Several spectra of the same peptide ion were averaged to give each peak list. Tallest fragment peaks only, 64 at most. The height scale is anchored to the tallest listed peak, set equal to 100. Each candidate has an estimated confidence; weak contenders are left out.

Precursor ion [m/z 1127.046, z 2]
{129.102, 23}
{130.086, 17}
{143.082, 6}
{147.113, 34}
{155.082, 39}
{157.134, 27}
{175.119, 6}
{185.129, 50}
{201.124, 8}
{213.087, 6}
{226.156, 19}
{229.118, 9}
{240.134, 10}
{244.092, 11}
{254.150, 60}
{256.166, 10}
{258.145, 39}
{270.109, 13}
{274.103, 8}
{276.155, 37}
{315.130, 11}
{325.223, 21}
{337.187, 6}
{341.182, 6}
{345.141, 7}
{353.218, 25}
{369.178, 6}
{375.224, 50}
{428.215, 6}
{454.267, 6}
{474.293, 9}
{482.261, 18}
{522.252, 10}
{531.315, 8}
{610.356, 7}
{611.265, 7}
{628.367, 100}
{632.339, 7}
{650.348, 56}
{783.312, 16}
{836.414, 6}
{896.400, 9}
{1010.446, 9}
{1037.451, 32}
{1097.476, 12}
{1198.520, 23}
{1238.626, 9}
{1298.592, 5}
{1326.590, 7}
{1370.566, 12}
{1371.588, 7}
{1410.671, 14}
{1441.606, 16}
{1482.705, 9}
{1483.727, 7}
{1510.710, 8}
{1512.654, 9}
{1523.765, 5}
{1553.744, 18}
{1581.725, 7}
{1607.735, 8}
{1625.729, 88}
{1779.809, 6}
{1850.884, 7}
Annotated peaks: y1-H2O = 129.102; y1-NH3 = 130.086; AA internal = 143.082; y1 = 147.113; PG internal = 155.082; a2 = 157.134; b2 = 185.129; VE-CO internal = 201.124; VE internal = 229.118; AGD internal = 244.092; PGV internal = 254.150; b3 = 256.166; y2-H2O = 258.145; GDT internal = 274.103; y2 = 276.155; AAGD internal = 315.130; AGDT internal = 345.141; PGVV internal = 353.218; y3 = 375.224; b5 = 428.215; y4 = 474.293; PGVVE internal = 482.261; y5 = 531.315; y6-H2O = 610.356; y6 = 628.367; y8 = 836.414; y12 = 1238.626; y14 = 1410.671; y15 = 1523.765; b17 = 1625.729; b19 = 1779.809
Best candidate: IAAGDTSNLGDTSTLADPGVVEK, carrying a sodium ion in place of a proton (+21.982 Da) at an undetermined site, probability 99%
Protein's organism: Escherichia coli

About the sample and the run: Taxon: Escherichia coli. The technique used to fragment the peptides was HCD.